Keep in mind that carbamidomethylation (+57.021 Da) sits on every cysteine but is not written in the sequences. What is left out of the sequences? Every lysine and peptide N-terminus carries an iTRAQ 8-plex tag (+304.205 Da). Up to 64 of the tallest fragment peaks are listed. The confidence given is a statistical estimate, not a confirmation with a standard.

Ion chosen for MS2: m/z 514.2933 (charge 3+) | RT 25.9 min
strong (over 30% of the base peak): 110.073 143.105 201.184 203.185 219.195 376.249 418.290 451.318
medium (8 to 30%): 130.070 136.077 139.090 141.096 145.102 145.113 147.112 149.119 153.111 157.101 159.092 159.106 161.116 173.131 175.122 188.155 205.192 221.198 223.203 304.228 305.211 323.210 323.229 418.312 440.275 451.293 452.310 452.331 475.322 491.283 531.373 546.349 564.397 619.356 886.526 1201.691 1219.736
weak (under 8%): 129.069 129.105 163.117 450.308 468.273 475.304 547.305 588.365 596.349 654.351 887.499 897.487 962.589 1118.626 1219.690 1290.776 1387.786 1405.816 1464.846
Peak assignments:
Imm-H 110.073
Imm-Y 136.077
Imm-W 159.092
cleaved tag 305.211
y(1) 451.318
b(1) 491.283
b(2) 654.351
Best hit: WYELGHK, likely
Observed mass: 1539.858 Da

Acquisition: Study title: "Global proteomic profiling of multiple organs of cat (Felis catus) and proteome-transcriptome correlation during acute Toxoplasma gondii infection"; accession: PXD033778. Sample origin: Felis catus. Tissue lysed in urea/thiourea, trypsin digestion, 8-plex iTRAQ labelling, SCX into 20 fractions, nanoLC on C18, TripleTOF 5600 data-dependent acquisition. Proteins were cut into peptides with trypsin. Measurements were performed with TripleTOF 5600 as the instrument.